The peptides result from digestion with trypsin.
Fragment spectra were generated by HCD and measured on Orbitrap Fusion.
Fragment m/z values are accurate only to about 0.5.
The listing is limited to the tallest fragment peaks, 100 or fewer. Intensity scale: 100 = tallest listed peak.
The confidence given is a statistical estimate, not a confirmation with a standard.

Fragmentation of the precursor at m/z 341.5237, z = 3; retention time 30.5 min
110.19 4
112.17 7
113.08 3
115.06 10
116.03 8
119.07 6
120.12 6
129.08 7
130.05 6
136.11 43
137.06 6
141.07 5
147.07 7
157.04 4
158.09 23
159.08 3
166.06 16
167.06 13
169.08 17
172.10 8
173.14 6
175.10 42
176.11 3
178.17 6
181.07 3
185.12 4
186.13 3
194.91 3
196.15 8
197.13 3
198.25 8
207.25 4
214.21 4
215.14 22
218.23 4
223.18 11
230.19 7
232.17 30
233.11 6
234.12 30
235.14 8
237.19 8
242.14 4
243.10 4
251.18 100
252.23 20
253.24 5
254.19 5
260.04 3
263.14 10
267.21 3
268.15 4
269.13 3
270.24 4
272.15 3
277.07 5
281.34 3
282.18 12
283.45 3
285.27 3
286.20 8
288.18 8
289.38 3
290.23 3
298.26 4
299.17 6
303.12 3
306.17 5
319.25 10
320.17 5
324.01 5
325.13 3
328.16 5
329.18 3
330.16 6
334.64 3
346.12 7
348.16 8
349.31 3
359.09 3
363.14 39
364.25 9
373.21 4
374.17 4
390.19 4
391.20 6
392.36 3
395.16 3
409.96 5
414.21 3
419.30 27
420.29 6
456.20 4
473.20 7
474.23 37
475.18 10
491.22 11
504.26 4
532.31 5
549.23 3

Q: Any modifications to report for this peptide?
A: No, there is none to report.

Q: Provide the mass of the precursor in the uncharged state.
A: A neutral mass of 1021.549 Da follows from (m/z − 1.00728) × 3.

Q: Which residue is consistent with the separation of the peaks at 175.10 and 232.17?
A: Between the peaks lies a gap of 57.07, matching glycine (G), for which the residue mass is 57.02.

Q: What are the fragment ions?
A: 175.10 [y1 +R], 232.17 [y2 +G], 363.14 [y3 +M], 491.22 [y4 +Q], 251.18 [b2 +LH], 419.30 [b4 +PA], 532.31 [b5 +I], 158.09 [y1-17], 215.14 [y2-17], 474.23 [y4-17], 223.18 [a2], 364.25 [y3 M+1], 420.29 [b4 M+1], 475.18 [y4-17 M+1]

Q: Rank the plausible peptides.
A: LHPAIQMGR
Estimated confidence: 0.99